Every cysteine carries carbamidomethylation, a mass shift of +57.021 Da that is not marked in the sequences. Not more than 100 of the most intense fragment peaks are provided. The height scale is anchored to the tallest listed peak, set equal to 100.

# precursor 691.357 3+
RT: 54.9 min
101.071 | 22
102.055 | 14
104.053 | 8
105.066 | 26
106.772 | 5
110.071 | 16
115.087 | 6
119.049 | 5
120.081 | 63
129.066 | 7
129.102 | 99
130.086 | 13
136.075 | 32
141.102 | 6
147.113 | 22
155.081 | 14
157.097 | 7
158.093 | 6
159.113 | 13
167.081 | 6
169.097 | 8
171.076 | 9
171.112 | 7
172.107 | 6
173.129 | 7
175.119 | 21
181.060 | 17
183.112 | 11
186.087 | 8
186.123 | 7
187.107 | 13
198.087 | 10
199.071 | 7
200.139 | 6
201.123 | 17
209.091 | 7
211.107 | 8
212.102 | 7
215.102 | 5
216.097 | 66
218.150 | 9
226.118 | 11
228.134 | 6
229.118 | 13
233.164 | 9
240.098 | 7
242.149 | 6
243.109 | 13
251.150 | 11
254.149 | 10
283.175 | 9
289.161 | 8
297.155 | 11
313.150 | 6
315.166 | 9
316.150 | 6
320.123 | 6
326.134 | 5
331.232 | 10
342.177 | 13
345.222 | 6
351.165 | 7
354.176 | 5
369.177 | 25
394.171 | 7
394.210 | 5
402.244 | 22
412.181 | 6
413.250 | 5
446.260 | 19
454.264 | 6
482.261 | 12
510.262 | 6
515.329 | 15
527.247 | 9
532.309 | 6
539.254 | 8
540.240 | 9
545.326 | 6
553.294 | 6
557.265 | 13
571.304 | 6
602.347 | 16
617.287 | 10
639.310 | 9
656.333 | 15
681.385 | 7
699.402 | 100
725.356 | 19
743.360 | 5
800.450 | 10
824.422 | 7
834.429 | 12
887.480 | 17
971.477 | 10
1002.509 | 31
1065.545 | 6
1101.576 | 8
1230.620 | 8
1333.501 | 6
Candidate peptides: {"SQVGGQVSVEVDSTPGVDLAK": 0.99}
Mods: none | Formula: C87H146N24O34 | Monoisotopic mass: 2071.0433 Da | Share of listed intensity explained: 55% | Bonds covered: 17 of 20 | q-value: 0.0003 | From protein: Keratin, type I cytoskeletal 19 (Krt19, P19001) | Protein positions: 230-250 | Species: Mus musculus | Measured neutral mass: 2071.049 Da | Stretches of unproven order: S1-Q2, G4-Q6
What each peak is:
101.07  imm Q
102.06  imm E
129.10  y1-H2O
130.09  y1-NH3
147.11  y1
198.09  b2-H2O
199.07  b2-NH3
200.14  y2-H2O
201.12  y2-NH3
216.10  b2
218.15  y2
243.11  int GGQ
254.15  int PGV
297.16  b3-H2O
315.17  b3
316.15  int SVE
331.23  y3
342.18  int QVGG
354.18  b4-H2O
369.18  int PGVD
412.18  b5-NH3
446.26  y4
482.26  int PGVDL
539.25  b6-H2O
540.24  b6-NH3
545.33  y5
553.29  int PGVDLA
557.27  b6
602.35  y6
639.31  b7-NH3
656.33  b7
681.39  y7-H2O
699.40  y7
725.36  b8-H2O
743.36  b8
800.45  y8
824.42  b9-H2O
887.48  y9
971.48  b10
1002.51  y10
1101.58  y11
1230.62  y12

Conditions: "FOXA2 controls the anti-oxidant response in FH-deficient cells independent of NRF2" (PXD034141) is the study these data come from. The sample was sourced from Mus musculus. Recorded for this sample: strain: Fh1-/- clone 1 cell line; material: cells; genotype: Fh1 knockout; time: 48 hours culture; extract: RIME immunoprecipitation, on-bead tryptic digest. Protease used: trypsin. How were the spectra acquired? On Q Exactive HF, using HCD.